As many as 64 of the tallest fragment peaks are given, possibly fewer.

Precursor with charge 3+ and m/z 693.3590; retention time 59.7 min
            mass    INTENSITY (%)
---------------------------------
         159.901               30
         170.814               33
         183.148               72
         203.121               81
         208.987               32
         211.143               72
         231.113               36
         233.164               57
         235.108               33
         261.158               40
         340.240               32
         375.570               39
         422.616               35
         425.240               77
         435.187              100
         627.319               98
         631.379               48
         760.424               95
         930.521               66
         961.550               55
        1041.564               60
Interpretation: MVPIVDMAYQGLESGNLLK 60%
Assignments: 627.319: int PIVDMA | 760.424: y7 | 203.121: a2 | 425.240: int PIVD | 930.521: y9 | 1041.564: y10-NH3 | 631.379: y6 | 231.113: b2

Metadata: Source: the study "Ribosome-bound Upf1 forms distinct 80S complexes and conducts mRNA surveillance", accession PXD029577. Sample from Saccharomyces cerevisiae. Conditions of this sample: method: Orbitrap Fusion Lumos, C-terminal FLAG tag dataset. Digestion enzyme: trypsin.